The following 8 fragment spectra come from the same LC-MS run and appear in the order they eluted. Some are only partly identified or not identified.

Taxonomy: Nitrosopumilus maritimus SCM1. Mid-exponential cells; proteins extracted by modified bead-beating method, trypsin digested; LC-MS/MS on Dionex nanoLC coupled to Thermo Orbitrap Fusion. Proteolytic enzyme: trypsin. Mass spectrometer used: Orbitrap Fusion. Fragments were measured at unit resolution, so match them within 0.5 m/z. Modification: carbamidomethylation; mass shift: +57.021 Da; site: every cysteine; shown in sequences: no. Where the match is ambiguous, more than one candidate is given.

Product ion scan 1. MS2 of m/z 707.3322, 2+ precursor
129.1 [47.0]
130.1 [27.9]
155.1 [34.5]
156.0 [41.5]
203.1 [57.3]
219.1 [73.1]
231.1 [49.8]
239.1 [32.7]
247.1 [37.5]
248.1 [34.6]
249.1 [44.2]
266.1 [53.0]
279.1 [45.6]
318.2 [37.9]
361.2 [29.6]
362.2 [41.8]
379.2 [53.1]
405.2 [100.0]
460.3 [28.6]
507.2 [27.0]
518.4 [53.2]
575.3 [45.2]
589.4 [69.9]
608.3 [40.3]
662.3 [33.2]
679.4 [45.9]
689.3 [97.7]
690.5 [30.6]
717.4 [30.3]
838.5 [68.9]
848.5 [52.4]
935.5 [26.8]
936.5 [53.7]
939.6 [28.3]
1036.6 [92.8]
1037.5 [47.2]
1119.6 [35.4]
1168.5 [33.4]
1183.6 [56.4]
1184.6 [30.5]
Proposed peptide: VMM(+15.99)TSMQAISGGGK
Confidence: 85%
Next best: VM(+15.99)MTSMQAISGGGK (prob. 10%)
Error: +2.6 ppm
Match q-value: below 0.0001
Marked peaks under the best match: 129.1 [y1-H2O], 203.1 [a2], 231.1 [b2], 318.2 [y4], 361.2 [b3-NH3], 405.2 [y5], 518.4 [y6], 589.4 [y7], 679.4 [b6-H2O], 717.4 [y8], 848.5 [y9], 935.5 [y10], 1036.6 [y11], 1037.5 [y11 13C], 1183.6 [y12], 1184.6 [y12 13C]

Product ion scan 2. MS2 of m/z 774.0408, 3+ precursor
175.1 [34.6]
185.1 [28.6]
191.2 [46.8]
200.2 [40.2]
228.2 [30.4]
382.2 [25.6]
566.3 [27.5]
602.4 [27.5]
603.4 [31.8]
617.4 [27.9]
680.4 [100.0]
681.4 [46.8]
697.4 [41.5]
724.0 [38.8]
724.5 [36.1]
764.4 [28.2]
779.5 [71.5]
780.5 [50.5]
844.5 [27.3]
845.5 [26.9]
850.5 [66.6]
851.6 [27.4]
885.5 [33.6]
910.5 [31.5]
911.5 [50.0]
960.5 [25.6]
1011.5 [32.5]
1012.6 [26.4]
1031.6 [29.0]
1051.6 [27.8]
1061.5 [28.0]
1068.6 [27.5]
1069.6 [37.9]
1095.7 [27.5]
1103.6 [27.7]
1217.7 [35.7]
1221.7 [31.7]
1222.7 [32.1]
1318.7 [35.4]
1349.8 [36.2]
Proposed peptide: (+42.01)-MEDLIDEAADYVLELASPQR
Confidence: 60%
Marked peaks: 175.1 [y1], 382.2 [y3-H2O]

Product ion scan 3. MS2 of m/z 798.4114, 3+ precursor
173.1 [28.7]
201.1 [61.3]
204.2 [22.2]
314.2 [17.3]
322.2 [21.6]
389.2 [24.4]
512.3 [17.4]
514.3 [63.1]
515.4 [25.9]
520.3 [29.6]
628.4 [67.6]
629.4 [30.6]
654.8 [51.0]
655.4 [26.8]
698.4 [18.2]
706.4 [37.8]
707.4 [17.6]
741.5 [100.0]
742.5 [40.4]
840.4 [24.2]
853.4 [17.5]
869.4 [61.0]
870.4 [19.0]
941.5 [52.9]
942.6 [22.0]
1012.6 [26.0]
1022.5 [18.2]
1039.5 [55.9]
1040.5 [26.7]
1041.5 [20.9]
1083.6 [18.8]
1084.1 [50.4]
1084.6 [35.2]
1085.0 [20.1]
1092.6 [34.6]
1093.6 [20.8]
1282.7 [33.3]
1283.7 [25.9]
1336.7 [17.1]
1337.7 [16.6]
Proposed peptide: AGVPTSLAMHDMGLATVINPQNR
Confidence: 90%
Error: +5.5 ppm
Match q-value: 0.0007
Marked peaks: 514.3 [y4], 515.4 [y4 13C], 628.4 [y5], 629.4 [y5 13C], 741.5 [y6], 742.5 [y6 13C], 840.4 [y7], 941.5 [y8], 942.6 [y8 13C], 1012.6 [y9], 1083.6 [y20++]

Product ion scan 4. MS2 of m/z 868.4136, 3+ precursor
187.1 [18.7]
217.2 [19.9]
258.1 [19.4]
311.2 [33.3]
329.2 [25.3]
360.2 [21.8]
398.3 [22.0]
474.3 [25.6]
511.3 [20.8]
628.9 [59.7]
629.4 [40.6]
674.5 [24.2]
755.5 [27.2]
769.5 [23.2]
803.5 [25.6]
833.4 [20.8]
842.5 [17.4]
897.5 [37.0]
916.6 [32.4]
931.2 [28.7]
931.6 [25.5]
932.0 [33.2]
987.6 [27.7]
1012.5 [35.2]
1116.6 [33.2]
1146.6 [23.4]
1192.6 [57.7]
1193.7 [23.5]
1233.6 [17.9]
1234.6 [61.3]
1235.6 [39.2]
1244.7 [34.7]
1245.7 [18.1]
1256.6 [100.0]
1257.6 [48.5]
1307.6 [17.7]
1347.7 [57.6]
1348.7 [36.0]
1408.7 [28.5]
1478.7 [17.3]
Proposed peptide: GVMAFSPDKETAIPFDGAGYM(+15.99)LNR
Confidence: 60%
Marked peaks: 628.9 [y11++], 674.5 [b13++], 769.5 [y6], 897.5 [y8], 1012.5 [y9], 1146.6 [b11-NH3], 1234.6 [b12], 1235.6 [b12 13C], 1256.6 [y11], 1257.6 [y11 13C], 1347.7 [b13], 1348.7 [b13 13C]

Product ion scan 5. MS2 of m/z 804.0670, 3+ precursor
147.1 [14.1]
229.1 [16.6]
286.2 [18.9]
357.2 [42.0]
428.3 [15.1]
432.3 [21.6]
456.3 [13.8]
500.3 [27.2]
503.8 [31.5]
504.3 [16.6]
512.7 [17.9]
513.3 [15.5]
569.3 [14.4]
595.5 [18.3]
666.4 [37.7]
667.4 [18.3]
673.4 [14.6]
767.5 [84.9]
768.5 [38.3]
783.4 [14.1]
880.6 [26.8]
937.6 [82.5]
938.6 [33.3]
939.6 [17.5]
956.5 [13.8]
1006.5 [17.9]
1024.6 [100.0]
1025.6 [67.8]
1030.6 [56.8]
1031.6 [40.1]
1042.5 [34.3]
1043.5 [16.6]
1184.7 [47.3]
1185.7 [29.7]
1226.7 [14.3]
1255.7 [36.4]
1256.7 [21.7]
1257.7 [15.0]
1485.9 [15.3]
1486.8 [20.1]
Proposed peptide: LDGVDPDAATSLACSGLTAYTAIK
Confidence: 99%
Error: +2.4 ppm
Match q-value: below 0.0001
Marked peaks: 147.1 [y1], 229.1 [b2], 286.2 [b3], 432.3 [y4], 500.3 [b5], 569.3 [b12-H2O++ or a6], 595.5 [y5], 666.4 [y6], 667.4 [y6 13C], 767.5 [y7], 768.5 [y7 13C], 783.4 [b8], 880.6 [y8], 937.6 [y9], 938.6 [y9 13C], 1024.6 [y10], 1025.6 [y10 13C], 1042.5 [b11], 1043.5 [b11 13C], 1184.7 [y11], 1185.7 [y11 13C], 1226.7 [b13], 1255.7 [y12], 1256.7 [y12 13C]

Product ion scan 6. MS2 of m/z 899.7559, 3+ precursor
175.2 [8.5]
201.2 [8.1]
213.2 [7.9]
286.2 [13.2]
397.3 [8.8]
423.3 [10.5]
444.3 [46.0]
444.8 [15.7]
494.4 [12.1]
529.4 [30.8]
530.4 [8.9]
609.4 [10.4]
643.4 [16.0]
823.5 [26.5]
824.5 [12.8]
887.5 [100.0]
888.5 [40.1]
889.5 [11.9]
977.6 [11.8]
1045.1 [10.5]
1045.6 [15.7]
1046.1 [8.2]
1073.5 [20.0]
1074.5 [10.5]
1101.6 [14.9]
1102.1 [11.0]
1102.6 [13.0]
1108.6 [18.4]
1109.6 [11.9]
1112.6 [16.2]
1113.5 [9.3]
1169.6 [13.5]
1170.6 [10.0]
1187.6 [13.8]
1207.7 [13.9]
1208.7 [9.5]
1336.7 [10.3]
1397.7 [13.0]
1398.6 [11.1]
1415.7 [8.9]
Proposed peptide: DGLPDPIADQFIDINGEPM(+15.99)NPEQR
Confidence: 90%
Error: +2.6 ppm
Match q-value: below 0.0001
Marked peaks: 175.2 [y1], 286.2 [b3], 444.3 [y7++], 529.4 [y4], 530.4 [y4 13C], 643.4 [y5], 887.5 [y7], 888.5 [y7 13C], 1073.5 [y9], 1074.5 [y9 13C], 1169.6 [b11], 1187.6 [y10], 1397.7 [b13], 1398.6 [b13 13C], 1415.7 [y12]

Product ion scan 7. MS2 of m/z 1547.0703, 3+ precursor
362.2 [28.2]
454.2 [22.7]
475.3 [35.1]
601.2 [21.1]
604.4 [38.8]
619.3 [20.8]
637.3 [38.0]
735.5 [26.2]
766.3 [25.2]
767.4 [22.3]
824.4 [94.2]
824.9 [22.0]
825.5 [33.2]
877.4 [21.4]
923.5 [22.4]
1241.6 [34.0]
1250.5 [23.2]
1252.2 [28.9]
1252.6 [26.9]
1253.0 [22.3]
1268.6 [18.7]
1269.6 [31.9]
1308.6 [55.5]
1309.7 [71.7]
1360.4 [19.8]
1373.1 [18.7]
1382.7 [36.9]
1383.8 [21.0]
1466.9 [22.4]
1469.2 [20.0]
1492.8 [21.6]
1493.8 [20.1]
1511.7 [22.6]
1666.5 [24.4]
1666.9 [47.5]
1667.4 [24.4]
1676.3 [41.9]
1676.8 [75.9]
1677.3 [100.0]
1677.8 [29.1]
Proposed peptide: none found

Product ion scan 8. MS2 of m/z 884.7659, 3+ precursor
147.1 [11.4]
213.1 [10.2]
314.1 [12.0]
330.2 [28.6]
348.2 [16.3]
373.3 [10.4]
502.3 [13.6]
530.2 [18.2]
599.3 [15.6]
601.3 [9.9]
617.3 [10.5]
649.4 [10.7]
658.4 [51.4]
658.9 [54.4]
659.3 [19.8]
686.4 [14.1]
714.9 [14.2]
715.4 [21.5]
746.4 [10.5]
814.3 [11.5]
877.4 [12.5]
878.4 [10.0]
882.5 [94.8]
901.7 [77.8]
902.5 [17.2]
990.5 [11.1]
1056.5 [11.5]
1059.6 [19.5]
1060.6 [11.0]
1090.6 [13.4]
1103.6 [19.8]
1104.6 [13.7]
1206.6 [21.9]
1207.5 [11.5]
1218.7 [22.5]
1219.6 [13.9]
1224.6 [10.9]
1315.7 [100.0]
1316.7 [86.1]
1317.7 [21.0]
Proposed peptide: (-17.03)-QALIDAINNGENYYSTSEGLLDLR
Confidence: 60%
Marked peaks: 502.3 [y9++], 686.4 [y6], 1090.6 [y10], 1218.7 [b12-H2O], 1219.6 [b12-H2O 13C]